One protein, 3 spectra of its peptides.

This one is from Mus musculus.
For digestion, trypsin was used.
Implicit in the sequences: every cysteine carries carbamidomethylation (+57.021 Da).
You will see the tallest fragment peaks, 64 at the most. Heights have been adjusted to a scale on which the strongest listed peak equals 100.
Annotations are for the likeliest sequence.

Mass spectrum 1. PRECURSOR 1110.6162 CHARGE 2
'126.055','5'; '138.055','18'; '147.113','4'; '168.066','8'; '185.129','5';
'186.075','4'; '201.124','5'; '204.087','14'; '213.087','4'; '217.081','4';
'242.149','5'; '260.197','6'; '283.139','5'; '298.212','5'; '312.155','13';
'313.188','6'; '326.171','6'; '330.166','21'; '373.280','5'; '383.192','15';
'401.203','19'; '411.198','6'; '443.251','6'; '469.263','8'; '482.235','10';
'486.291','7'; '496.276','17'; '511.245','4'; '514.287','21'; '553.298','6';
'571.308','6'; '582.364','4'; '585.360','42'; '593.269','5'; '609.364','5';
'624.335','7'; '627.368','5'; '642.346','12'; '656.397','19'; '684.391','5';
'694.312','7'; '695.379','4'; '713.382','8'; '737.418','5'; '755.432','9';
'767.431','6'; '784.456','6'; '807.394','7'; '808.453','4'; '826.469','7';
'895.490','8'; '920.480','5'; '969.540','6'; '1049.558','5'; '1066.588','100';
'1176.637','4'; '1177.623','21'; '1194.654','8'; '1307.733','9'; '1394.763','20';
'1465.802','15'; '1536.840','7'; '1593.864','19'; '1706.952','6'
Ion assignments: 147.113 = y1 +K; 260.197 = y2 +L; 373.280 = y3 +I; 585.360 = y5 +PD; 656.397 = y6 +A; 784.456 = y7 +Q; 969.540 = y9 +GQ; 1066.588 = y10 +P; 1194.654 = y11 +Q; 1307.733 = y12 +L; 1394.763 = y13 +S; 1465.802 = y14 +A; 1536.840 = y15 +A; 1593.864 = y16 +G; 1706.952 = y17 +L; 201.124 = b2 +LS; 330.166 = b3 +E; 443.251 = b4 +L; 514.287 = b5 +A; 627.368 = b6 +L; 684.391 = b7 +G; 755.432 = b8 +A; 826.469 = b9 +A; 767.431 = y7-NH3; 1049.558 = y10-NH3; 1176.637 = y11-H2O; 1177.623 = y11-NH3; 312.155 = b3-H2O; 496.276 = b5-H2O; 609.364 = b6-H2O; 737.418 = b8-H2O; 808.453 = b9-H2O; 895.490 = b10-H2O; 486.291 = a5; 185.129 = int. LA; 213.087 = int. PD; 217.081 = int. SE; 242.149 = int. LQ; 283.139 = int. QPG; 298.212 = int. LAL; 313.188 = int. ALGA; 326.171 = int. PDI; 401.203 = int. SELA; 411.198 = int. QPGQ; 482.235 = int. PGQQA
Peptide matches:
1) LSELALGAASLQPGQQAPDILK - 99%

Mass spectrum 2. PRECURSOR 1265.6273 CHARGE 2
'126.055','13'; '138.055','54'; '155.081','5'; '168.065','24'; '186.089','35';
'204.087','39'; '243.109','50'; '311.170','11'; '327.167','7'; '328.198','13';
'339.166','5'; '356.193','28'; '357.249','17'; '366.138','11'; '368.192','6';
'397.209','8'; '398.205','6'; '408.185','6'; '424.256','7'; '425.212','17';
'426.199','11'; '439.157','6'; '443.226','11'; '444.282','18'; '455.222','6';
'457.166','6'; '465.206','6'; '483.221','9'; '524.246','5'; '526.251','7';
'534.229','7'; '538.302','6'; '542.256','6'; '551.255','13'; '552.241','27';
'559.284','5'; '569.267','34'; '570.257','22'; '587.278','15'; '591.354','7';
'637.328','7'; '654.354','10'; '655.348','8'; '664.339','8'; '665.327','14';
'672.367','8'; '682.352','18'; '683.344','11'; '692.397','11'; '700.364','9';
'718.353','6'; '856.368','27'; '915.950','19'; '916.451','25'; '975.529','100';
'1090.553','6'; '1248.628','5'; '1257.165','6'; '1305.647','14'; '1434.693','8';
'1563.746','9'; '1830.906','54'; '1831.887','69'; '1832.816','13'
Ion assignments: 357.249 = y3 +PLK; 444.282 = y4 +S; 591.354 = y5 +F; 692.397 = y6 +T; 975.529 = y8 +PW; 1090.553 = y9 +D; 1248.628 = y11 +GT; 1305.647 = y12 +G; 1434.693 = y13 +E; 1563.746 = y14 +E; 1830.906 = y17 +PGL; 915.950 = y17(2+); 186.089 = b2 +NA; 243.109 = b3 +G; 356.193 = b4 +I; 443.226 = b5 +S; 587.278 = b7 +GS; 700.364 = b8 +I; 339.166 = b4-NH3; 425.212 = b5-H2O; 426.199 = b5-NH3; 483.221 = b6-NH3; 569.267 = b7-H2O; 570.257 = b7-NH3; 682.352 = b8-H2O; 683.344 = b8-NH3; 328.198 = a4; 559.284 = a7; 672.367 = a8; 155.081 = int. PG; 397.209 = int. PGLE; 526.251 = int. PGLEE; 916.451 = y17(2+) M+1
Peptide matches:
1) NAGISGSIPGLEEGGTDPWTFSPLK - 99%

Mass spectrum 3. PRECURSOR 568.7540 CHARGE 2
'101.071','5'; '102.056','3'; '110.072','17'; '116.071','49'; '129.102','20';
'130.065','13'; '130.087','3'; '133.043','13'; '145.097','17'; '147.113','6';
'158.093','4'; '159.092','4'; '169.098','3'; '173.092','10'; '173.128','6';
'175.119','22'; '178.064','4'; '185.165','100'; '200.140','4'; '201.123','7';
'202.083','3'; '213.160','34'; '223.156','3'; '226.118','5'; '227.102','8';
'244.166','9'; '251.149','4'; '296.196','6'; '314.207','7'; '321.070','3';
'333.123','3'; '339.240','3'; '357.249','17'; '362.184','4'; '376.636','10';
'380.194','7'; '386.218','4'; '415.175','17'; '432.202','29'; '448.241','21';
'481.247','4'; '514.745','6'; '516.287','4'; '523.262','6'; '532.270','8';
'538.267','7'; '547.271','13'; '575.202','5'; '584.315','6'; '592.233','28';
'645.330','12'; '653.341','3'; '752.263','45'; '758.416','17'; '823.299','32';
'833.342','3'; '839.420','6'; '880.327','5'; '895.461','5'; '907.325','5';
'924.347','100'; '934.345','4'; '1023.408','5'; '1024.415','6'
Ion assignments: 175.119 = y1 +R; 432.202 = y3 +PC; 592.233 = y4 +C; 752.263 = y5 +C; 376.636 = y5(2+); 823.299 = y6 +A; 924.347 = y7 +T; 1023.408 = y8 +V; 213.160 = b2 +LV; 314.207 = b3 +T; 158.093 = y1-NH3; 415.175 = y3-NH3; 575.202 = y4-NH3; 907.325 = y7-NH3; 296.196 = b3-H2O; 185.165 = a2; 145.097 = int. TA-CO; 173.092 = int. TA; 173.128 = int. VT-CO; 201.123 = int. VT; 321.070 = int. CC; 333.123 = int. TAC; 133.043 = immonium C(cam); 1024.415 = y8 M+1
Peptide matches:
1) LVTACCPCR - 99%

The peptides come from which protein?
Sodium-dependent phosphate transport protein 2C (Slc34a3, Q80SU6).

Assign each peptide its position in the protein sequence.
NAGISGSIPGLEEGGTDPWTFSPLK (27-51), LSELALGAASLQPGQQAPDILK (218-239), LVTACCPCR (567-575).

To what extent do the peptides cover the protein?
Of the 601 residues in the protein, the peptides cover 56, or 9%.